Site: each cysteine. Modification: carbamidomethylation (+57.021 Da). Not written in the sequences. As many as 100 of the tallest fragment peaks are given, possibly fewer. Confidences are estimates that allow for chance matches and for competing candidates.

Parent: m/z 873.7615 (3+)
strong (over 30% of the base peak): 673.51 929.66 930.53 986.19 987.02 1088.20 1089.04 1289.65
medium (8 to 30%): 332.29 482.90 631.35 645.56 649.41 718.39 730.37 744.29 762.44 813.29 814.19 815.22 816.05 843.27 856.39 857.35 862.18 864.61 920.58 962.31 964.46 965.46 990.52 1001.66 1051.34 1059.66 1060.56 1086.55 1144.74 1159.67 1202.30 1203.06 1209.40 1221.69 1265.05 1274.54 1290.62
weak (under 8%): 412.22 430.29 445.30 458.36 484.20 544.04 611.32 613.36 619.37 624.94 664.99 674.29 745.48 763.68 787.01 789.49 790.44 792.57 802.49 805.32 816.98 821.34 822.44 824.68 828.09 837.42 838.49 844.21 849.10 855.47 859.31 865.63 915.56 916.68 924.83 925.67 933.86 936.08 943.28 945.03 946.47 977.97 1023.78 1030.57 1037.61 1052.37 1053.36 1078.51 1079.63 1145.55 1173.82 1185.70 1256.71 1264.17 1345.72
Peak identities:
1345.72	y11
673.51	y11^2+
787.01	y13^2+
815.22	y14^2+
929.66	y16^2+
986.19	y17^2+
1059.66	y18^2+
1088.20	y19^2+
1144.74	y20^2+
1202.30	y21^2+
332.29	b3
445.30	b4
649.41	b6
762.44	b7
990.52	b9
1274.54	b12
920.58	y16-H2O^2+
484.20	b5-H2O
631.35	b6-H2O
744.29	b7-H2O
857.35	b8-H2O
745.48	b7-H2O 13C
Best hit: SEDLGFILDGNLPNHYTFNPVEK
Confidence: toss-up
Other candidates: SEDLGFILDGNIPNHYTFNPVEK, toss-up
Observed mass: 2618.263 Da

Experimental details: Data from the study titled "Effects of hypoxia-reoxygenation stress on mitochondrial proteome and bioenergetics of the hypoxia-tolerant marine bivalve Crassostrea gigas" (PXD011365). The sample material stems from Magallana gigas. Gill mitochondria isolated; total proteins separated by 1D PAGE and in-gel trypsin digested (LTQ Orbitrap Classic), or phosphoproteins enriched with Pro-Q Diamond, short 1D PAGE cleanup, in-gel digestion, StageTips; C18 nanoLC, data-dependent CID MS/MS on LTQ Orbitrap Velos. Experimental condition: material: gill mitochondria; extract: phosphoprotein-enriched mitochondrial proteins. Digestion: trypsin. Low-resolution MS/MS; allow 0.5 m/z on fragment masses.